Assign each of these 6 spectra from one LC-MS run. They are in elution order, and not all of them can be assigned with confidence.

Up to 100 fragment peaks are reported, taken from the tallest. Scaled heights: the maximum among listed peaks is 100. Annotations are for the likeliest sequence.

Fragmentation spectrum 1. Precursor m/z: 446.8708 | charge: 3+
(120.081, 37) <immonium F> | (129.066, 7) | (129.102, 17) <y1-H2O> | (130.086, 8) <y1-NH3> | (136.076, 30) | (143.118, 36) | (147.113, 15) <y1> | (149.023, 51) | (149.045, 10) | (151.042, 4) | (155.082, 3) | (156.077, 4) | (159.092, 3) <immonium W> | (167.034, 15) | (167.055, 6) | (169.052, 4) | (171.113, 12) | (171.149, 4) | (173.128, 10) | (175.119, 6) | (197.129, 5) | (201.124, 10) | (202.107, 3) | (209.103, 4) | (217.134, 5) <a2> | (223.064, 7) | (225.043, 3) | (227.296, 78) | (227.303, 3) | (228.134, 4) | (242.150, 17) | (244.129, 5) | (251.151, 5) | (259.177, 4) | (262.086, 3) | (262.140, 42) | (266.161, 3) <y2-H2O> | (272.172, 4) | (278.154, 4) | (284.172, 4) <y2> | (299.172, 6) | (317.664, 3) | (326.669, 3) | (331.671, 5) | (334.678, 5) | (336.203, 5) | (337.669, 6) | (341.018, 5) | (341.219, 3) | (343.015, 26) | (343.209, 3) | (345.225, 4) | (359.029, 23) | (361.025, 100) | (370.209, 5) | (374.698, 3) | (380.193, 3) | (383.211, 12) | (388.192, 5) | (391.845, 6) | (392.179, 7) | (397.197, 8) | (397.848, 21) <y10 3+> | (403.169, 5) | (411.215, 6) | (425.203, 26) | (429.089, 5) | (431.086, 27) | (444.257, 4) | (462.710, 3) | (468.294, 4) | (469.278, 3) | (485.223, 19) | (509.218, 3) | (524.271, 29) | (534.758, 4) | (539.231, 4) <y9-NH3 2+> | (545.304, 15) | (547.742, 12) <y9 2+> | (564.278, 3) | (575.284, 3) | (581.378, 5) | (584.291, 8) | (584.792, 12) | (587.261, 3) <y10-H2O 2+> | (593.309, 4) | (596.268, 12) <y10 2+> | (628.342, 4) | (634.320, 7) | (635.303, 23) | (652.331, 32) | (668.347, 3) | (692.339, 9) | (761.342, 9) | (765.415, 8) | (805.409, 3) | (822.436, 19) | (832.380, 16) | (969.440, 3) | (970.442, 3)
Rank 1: FPGNWDNHSHK
Match probability: 60%
Precursor neutral mass: 1337.591 Da

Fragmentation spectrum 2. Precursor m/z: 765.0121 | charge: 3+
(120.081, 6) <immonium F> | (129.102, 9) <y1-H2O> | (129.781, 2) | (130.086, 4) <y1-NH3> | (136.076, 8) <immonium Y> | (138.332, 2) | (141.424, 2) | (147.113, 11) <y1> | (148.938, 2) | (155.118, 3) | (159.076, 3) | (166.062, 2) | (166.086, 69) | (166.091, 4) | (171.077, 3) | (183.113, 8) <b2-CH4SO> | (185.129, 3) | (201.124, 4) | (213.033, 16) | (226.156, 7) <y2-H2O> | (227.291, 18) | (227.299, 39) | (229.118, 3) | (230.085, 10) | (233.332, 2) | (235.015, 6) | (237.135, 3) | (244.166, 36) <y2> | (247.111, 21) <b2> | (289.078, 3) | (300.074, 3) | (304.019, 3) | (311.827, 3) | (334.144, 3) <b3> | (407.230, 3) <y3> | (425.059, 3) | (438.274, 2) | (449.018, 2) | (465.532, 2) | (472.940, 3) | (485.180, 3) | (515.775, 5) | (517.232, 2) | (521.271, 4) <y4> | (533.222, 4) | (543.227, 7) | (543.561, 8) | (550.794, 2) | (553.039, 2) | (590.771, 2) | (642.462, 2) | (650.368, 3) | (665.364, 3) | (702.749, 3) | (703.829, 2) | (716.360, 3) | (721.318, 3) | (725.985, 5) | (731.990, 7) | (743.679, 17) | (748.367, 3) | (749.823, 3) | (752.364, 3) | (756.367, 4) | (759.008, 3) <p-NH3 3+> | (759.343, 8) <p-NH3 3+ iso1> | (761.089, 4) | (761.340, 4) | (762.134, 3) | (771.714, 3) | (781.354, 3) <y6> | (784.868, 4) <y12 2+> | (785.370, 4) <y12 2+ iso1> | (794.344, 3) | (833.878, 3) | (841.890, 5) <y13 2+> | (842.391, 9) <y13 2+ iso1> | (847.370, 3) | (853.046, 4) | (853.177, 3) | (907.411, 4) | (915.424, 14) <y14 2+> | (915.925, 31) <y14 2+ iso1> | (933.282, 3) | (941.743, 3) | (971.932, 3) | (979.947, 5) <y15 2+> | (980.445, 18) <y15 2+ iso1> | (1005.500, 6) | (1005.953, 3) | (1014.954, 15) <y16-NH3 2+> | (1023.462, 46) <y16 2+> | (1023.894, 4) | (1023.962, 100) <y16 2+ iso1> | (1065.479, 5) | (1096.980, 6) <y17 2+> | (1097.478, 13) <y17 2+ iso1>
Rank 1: VM[Oxidation]SEFNNNFRQQMENYPK as its M+1 isotope
Match probability: 99%
Theoretical neutral mass: 2291.0099 Da; Backbone bonds with an ion: 11 of 17; Source protein: CD63 antigen (CD63, P08962); Precursor neutral mass: 2292.014 Da (M+1 peak); Order not shown by the fragments: N7-Q12, M13-E14

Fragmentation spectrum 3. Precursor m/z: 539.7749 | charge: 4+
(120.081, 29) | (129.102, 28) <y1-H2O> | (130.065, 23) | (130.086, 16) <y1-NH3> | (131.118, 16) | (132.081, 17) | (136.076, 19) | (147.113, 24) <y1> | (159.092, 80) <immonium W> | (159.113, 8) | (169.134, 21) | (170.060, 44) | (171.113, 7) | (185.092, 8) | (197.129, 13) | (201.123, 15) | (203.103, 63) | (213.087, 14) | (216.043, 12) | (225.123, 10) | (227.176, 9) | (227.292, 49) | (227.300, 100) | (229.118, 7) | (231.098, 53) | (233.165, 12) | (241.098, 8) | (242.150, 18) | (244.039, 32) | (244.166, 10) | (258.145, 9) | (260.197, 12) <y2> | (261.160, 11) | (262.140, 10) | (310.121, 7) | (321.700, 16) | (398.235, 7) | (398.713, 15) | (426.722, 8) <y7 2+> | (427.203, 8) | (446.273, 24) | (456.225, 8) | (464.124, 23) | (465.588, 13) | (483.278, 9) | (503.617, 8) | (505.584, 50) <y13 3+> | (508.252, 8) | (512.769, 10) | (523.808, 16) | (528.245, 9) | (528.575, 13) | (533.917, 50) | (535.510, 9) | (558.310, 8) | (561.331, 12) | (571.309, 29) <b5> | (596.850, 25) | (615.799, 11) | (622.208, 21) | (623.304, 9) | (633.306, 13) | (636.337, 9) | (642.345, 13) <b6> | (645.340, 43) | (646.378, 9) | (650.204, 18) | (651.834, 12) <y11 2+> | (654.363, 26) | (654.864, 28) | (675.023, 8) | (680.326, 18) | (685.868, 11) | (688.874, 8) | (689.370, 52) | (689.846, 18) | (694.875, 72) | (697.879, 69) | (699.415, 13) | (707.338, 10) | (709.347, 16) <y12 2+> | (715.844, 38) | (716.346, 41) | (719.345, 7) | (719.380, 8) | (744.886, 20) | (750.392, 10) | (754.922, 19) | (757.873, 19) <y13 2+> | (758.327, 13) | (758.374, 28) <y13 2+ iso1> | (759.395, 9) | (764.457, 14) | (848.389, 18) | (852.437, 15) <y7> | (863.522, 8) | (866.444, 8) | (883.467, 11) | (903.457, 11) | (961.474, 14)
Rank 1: KVDIDAPDVDVHGPDWHLK
Match probability: 90%
Theoretical neutral mass: 2155.0698 Da; Backbone bonds with an ion: 7 of 18; Source protein: Neuroblast differentiation-associated protein AHNAK (AHNAK, Q09666); Precursor neutral mass: 2155.070 Da; Termini: one end was not made by the enzyme; Order not shown by the fragments: K1-D5, V9-H12, G13-H17

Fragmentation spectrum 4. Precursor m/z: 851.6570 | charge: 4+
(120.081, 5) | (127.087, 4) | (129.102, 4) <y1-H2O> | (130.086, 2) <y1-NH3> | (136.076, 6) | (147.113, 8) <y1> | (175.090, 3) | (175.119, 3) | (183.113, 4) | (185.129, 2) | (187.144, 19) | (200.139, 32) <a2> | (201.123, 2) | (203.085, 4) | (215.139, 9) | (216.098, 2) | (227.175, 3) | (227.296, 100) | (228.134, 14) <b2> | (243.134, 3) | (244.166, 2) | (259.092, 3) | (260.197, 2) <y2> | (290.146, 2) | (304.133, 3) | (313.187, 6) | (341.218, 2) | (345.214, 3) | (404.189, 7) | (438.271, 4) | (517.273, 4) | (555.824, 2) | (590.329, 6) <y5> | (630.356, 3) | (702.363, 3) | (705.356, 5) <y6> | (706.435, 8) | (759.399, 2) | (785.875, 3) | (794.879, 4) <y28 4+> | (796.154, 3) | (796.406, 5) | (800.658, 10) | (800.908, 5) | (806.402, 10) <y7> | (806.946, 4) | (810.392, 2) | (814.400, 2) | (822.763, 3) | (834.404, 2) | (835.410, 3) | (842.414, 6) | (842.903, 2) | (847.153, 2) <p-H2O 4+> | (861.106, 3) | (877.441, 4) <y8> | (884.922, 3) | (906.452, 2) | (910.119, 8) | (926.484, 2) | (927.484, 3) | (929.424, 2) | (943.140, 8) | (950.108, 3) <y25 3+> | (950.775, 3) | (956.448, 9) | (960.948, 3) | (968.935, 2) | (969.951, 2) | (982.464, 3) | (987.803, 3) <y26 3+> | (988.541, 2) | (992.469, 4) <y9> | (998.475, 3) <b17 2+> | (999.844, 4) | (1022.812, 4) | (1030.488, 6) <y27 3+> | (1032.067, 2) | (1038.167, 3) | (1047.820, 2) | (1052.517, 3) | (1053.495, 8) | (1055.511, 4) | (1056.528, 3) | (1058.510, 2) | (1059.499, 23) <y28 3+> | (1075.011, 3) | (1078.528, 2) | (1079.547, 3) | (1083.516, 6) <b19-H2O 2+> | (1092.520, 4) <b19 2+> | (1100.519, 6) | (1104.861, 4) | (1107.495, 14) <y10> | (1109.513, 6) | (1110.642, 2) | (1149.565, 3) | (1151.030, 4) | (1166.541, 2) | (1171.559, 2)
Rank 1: NLSQILSDREEIAHNM[Oxidation]QSTLDDATDAW[Oxidation]GIK
Match probability: 35%
Precursor neutral mass: 3402.599 Da

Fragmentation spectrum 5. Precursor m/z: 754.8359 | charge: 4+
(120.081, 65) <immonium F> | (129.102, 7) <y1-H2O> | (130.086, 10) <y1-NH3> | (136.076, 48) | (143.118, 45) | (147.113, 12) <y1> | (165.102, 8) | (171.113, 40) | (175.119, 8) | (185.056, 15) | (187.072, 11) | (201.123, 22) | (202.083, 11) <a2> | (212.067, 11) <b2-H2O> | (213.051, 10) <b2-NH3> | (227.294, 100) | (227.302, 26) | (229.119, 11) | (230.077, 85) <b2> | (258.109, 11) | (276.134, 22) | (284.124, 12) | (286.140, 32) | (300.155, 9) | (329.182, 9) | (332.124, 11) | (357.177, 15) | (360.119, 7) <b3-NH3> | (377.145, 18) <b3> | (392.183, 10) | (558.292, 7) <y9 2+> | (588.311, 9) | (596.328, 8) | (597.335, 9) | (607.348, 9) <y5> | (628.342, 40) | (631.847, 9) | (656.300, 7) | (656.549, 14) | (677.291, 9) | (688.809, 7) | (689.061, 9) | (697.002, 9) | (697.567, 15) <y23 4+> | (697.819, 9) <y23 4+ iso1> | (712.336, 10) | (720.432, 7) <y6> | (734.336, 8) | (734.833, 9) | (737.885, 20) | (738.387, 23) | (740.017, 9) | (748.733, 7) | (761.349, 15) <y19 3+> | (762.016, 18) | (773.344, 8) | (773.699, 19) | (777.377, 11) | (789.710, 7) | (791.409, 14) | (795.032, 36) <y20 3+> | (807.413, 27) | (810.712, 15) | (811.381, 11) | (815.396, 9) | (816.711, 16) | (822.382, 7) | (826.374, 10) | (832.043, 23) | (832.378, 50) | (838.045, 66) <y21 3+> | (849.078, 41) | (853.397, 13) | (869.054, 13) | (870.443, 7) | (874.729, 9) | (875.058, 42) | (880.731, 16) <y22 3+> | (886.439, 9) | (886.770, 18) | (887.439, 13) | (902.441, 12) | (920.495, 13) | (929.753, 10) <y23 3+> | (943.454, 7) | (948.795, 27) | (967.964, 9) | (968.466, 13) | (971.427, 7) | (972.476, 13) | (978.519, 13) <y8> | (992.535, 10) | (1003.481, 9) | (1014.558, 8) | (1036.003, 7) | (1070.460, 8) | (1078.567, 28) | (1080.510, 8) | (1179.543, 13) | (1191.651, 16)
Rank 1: DNFQETMEAMHIM[Dioxidation]GFSHEEILSM[Oxidation]LK
Match probability: 40%
Precursor neutral mass: 3015.314 Da

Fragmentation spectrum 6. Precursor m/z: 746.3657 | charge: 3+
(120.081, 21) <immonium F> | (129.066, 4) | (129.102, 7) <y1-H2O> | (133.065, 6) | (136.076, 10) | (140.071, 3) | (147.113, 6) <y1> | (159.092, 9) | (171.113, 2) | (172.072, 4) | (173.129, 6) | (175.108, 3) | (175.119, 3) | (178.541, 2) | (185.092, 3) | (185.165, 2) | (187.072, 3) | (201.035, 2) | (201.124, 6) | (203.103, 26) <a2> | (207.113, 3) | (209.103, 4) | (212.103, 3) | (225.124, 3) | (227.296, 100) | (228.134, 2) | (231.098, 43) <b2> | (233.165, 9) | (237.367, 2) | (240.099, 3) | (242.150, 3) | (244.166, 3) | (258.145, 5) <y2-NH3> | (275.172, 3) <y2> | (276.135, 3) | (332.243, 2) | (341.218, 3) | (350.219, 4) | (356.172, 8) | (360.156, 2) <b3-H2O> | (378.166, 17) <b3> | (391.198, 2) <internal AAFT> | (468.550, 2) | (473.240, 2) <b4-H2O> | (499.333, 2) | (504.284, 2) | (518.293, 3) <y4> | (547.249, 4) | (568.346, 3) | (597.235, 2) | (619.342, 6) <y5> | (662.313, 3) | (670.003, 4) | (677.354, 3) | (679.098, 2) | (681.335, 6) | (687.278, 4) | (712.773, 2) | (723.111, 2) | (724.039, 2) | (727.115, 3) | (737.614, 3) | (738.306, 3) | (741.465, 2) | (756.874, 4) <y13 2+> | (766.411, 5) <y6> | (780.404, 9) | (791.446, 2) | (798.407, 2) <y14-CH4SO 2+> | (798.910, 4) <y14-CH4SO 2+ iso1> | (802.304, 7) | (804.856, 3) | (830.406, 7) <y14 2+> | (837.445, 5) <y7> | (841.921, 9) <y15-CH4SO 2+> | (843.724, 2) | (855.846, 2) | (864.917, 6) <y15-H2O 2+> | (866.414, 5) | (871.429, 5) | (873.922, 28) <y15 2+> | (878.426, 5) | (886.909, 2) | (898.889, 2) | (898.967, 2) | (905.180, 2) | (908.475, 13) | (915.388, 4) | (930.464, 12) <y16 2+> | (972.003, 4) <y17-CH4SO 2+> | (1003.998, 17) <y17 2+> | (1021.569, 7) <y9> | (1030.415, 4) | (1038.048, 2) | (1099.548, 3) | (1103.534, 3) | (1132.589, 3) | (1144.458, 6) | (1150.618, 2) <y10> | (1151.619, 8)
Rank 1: TEFLSFM[Oxidation]NTELAAFTKN[Deamidated]QK
Match probability: 95%
Theoretical neutral mass: 2236.0722 Da; Backbone bonds with an ion: 13 of 18; Source protein: Protein S100-A11 (S100A11, P31949); Precursor neutral mass: 2236.075 Da; Order not shown by the fragments: T1-E2, M7-T9, L11-A12, K16-N17

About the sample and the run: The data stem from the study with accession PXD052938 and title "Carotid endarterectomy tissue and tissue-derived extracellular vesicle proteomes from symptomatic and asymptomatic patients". Species: Homo sapiens. Carotid endarterectomy specimens from symptomatic and asymptomatic patients were dissected into the maximally diseased plaque zone and adjacent marginal zones. Extracellular vesicles were isolated from each region and profiled by label-free proteomics alongside a subset of intact tissues. The aim is to see how the plaque vesicle proteome differs by symptom status and tissue region. Digestion was done with trypsin. MS instrument: Orbitrap Exploris 480 | fragmentation: HCD.